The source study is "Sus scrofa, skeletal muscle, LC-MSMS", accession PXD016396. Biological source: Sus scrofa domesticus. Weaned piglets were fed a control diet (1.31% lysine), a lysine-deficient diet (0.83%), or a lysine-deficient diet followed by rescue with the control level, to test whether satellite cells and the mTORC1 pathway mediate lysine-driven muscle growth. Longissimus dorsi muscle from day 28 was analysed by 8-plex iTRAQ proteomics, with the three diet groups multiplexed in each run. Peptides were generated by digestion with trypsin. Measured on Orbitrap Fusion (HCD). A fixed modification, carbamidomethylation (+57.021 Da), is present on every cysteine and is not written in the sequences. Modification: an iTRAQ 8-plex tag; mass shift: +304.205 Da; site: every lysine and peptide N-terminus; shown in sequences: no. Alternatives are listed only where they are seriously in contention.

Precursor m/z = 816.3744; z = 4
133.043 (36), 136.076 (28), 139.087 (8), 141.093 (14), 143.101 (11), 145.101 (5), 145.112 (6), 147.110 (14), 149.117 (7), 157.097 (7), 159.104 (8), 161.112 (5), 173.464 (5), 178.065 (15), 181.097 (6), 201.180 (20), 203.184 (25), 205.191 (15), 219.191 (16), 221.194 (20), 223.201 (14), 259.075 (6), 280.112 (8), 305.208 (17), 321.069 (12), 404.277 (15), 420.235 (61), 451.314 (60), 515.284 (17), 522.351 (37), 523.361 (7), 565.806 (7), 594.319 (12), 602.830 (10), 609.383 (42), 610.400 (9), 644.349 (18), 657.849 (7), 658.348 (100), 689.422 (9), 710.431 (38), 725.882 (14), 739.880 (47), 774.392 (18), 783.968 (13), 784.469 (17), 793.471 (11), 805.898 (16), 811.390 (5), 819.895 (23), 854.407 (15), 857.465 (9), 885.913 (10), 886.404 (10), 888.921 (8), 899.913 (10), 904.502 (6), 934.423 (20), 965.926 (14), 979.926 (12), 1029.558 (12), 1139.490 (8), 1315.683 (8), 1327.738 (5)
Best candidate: DLRPQDTGQYCCCFGDQM[Oxidation]TSAK
Est. probability: 99%
Mods: oxidation on M18
Theoretical neutral mass: 3261.4773 Da
Precursor mass error: -2.7 ppm
Intensity explained: 56%
Bonds covered: 16 of 21
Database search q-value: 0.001
Observed mass: 3261.468 Da
Order not shown by the fragments: L2-R3, P4-D6, F14-D16
Peak annotations:
b9++ 658.348
b1 420.235
y1 451.314
b10++ 739.880
y3 609.383
y4 710.431
y2 522.351
imm C(cam) 133.043
imm Y 136.076
b11++ 819.895
b6++ 515.284
b6 1029.558
b8++ 594.319
internal CC 321.069
b13++ 979.926
y5-CH4SO 793.471
b12++ 899.913
b3 689.422
y5 857.465
b9 1315.683
b16++ 1139.490
b7++ 565.806
b11-NH3++ 811.390